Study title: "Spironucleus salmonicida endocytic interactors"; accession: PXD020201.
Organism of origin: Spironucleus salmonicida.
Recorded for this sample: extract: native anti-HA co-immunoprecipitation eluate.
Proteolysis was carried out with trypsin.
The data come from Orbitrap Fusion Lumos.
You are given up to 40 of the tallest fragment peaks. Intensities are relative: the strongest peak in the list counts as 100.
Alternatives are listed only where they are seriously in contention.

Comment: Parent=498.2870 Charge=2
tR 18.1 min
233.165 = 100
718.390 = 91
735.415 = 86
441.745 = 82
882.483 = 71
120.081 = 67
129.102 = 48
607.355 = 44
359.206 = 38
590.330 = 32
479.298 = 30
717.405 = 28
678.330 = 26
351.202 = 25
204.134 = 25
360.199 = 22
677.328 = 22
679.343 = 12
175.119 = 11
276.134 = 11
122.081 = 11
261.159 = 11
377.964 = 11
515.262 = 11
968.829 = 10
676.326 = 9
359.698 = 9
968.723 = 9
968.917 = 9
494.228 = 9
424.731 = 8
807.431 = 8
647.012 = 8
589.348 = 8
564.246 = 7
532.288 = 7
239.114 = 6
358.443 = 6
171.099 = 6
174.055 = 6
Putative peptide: IFQQKFGK
Reliability: near certain, 99%
Elemental formula: C48H74N12O11; Calculated monoisotopic mass: 994.5600 Da; Mass error: -0.6 ppm; Intensity explained: 71%; Bond coverage: 6 of 7; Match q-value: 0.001; Protein: Annexin (SS50377_10477, V6LZS9); Species: Spironucleus salmonicida; Neutral mass: 994.559 Da; Residues whose order the peaks leave open: G7-K8
Fragment ions:
- 120.081: imm. F
- 129.102: y1-H2O
- 204.134: y2
- 233.165: a2
- 261.159: b2
- 276.134: int FQ
- 351.202: y3
- 359.698: y6-NH3^2+
- 441.745: y7^2+
- 479.298: y4
- 532.288: int FQQK
- 590.330: y5-NH3
- 607.355: y5
- 718.390: y6-NH3
- 735.415: y6
- 882.483: y7